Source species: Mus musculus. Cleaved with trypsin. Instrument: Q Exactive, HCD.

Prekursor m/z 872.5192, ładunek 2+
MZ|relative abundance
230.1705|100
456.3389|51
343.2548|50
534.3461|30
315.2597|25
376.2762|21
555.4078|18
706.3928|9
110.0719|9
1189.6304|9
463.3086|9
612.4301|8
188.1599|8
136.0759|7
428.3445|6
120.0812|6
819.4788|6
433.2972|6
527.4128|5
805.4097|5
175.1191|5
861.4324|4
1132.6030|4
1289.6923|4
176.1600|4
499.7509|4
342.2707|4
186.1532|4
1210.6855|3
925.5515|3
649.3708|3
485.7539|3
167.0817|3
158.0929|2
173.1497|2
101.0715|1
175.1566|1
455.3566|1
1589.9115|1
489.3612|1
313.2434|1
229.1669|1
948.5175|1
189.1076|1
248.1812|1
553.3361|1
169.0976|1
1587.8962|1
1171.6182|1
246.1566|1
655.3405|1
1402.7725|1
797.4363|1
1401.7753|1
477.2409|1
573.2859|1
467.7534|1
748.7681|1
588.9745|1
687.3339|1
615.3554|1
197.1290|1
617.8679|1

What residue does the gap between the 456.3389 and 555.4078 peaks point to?
Gap of 99.0689 observed, consistent with residue mass 99.0684 for valine (V).

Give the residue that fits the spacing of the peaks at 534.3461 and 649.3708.
Gap 115.0247: aspartate (D), residue mass 115.0269.

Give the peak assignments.
mz,ion
376.2762,y1 +K(+229.16)
463.3086,y2 +S
534.3461,y3 +A
649.3708,y4 +D
706.3928,y5 +G
819.4788,y6 +I
948.5175,y7 +E
1132.6030,y9 +PS
1189.6304,y10 +G
1401.7753,y12 +LV
343.2548,b1 +(+229.16)-I
456.3389,b2 +L
555.4078,b3 +V
612.4301,b4 +G
925.5515,b7 +PSE
1210.6855,b10 +IGD
1171.6182,y10-H2O
315.2597,a1
428.3445,a2
527.4128,a3
230.1705,tag ion
1402.7725,y12 13C

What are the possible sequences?
(+229.16)-ILVGPSEIGDASK(+229.16)
Estimated probability: 0.99

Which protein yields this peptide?
Filamin-C (Flnc, Q8VHX6), residues 2032 to 2044.